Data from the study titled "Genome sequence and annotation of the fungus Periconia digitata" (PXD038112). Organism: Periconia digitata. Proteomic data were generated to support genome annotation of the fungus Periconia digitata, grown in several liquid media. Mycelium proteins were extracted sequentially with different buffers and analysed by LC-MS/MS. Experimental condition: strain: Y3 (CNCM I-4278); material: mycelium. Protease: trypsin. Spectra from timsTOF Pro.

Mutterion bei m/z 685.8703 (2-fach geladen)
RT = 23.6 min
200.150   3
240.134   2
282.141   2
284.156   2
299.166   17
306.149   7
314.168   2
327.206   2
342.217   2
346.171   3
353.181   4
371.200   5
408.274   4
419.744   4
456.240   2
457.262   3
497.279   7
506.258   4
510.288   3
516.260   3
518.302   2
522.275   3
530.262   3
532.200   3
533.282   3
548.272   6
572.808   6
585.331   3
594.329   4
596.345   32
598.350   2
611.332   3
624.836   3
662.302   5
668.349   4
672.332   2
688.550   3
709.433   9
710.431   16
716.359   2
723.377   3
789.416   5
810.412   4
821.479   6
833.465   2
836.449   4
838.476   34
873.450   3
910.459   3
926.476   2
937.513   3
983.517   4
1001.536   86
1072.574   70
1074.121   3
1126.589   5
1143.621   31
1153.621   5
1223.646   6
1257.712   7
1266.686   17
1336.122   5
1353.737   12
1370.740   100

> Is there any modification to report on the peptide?
Negative.

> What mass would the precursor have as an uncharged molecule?
Result 1369.726 Da; calc: (m/z − 1.00728) × 2.

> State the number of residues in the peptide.
Its length is 12 residues.

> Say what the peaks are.
b3-NH3	282.141
b3	299.166
b4-NH3	353.181
y7(2+)	419.744
int EIVN	456.240
y4	497.279
b5	533.282
y5	596.345
b6	662.302
y6	709.433
y7	838.476
y8-H2O	983.517
y8	1001.536
y9	1072.574
y10-NH3	1126.589
y10	1143.621
precursor	1370.740

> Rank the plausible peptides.
NLAAYEIVNVHK
Confidence: 99%

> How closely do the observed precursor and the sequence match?
Compared with the calculated m/z (685.8750), the error amounts to -6.8 ppm.

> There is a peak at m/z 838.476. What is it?
What appears at m/z 838.476 is y7, namely the last 7 residues (EIVNVHK), charge 1+.

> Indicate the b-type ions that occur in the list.
b3, b5 and b6.